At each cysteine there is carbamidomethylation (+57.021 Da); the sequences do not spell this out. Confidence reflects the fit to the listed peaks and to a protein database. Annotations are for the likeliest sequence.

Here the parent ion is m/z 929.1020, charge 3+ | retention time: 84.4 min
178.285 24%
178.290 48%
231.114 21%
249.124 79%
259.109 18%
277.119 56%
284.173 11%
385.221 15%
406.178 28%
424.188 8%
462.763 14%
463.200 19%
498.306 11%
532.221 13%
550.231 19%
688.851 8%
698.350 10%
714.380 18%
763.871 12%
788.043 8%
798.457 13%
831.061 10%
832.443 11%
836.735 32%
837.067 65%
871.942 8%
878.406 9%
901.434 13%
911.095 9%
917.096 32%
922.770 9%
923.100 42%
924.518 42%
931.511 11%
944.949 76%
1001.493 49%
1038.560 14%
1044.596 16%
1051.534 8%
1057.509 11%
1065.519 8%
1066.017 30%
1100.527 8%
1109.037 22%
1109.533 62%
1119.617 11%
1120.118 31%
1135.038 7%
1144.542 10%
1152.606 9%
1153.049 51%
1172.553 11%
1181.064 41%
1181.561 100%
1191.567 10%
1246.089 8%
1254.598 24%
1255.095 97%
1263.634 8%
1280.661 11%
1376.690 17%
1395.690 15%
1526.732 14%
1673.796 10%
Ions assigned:
| m/z | ion |
|---|---|
| 284.173 | y2 +HK |
| 385.221 | y3 +T |
| 498.306 | y4 +I |
| 714.380 | y6 +SE |
| 924.518 | y8 +PL |
| 462.763 | y8^2 |
| 1038.560 | y9 +N |
| 1152.606 | y10 +N |
| 1280.661 | y11 +Q |
| 1395.690 | y12 +D |
| 698.350 | y12^2 |
| 1526.732 | y13 +M |
| 763.871 | y13^2 |
| 1673.796 | y14 +F |
| 901.434 | y15^2 +Q |
| 944.949 | y16^2 +S |
| 1001.493 | y17^2 +L |
| 1066.017 | y18^2 +Q[Deamidated] |
| 1109.533 | y19^2 +S |
| 1153.049 | y20^2 +S |
| 1181.561 | y21^2 +G |
| 788.043 | y21^3 |
| 1255.095 | y22^2 +F |
| 837.067 | y22^3 |
| 277.119 | b2 +EF |
| 424.188 | b3 +F |
| 1263.634 | y11-17 |
| 1057.509 | y18-17^2 |
| 1100.527 | y19-18^2 |
| 1144.542 | y20-17^2 |
| 1172.553 | y21-18^2 |
| 1246.089 | y22-18^2 |
| 259.109 | b2-18 |
| 406.178 | b3-18 |
| 463.200 | b4-18 |
| 550.231 | b5-18 |
| 249.124 | a2 |
| 923.100 | p-18^3 |
Call: EFFGSSQ[Deamidated]LSQFMDQNNPLSEITHK
Match confidence: fair, 75%
Could also be: EFFGSSQLSQFMDQNNPLSEITHK via the M+1 peak (speculative, 20%)
A deamidated peptide is hard to tell from a heavier isotope of the unmodified one.
Protein match: DNA-directed RNA polymerase subunit beta (rpoB, P0A8V4)
Taxon: Escherichia coli

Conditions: The analysed material came from Escherichia coli. Conditions of this sample: fraction: peptide SEC fraction 7. Digestion was done with trypsin. Precursors were fragmented using HCD; instrument: Orbitrap Fusion Lumos.